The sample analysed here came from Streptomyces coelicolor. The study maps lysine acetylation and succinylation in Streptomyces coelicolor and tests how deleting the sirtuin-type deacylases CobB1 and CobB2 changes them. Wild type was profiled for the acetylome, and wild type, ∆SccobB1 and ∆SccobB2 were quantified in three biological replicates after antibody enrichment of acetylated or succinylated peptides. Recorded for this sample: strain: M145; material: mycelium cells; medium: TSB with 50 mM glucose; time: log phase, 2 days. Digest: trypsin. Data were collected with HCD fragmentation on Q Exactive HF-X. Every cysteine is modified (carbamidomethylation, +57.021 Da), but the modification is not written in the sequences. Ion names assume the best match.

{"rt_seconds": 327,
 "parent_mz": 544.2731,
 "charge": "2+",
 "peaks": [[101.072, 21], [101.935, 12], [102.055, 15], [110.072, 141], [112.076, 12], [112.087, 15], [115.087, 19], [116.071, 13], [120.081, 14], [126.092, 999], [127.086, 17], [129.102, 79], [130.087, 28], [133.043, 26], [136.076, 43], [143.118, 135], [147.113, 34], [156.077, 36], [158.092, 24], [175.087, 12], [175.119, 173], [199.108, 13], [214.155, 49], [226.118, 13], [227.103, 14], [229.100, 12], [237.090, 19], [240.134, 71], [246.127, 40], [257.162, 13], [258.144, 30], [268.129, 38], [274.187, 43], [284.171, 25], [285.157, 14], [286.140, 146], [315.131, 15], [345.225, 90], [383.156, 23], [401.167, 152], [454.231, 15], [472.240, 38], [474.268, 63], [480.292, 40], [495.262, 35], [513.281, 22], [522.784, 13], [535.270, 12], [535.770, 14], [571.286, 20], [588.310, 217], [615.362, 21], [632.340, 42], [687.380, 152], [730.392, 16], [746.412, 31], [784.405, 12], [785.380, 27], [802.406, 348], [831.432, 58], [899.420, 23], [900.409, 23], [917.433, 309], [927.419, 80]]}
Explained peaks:
175.119  y(1)
274.187  y(2)
345.225  y(3)
474.268  y(4)
588.310  y(5)
687.380  y(6)
802.406  y(7)
917.433  y(8)
286.140  b(2)
401.167  b(3)
158.092  y(1)-NH3
257.162  y(2)-NH3
571.286  y(5)-NH3
785.380  y(7)-NH3
899.420  y(8)-H2O
900.409  y(8)-NH3
268.129  b(2)-H2O
383.156  b(3)-H2O
143.118  a(1)
258.144  a(2)
535.270  precursor-H2O(2+)
315.131  internal-NEA
102.055  immonium E
112.087  immonium R-NH3
126.092  immonium K(ac)-NH3
535.770  precursor-H2O(2+) isotope
ID: K(+42.01)DDVNEAVR
Assignment confidence: near certain, 99%
Molecular formula: C44H74N14O18; Calculated mass: 1086.5306 Da; Bonds covered: 8 of 8; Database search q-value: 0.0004; From protein: Aspartokinase (ask, Q9XAI7); Position in protein: 394-402; Species: Streptomyces coelicolor; Residues the ladder does not order: none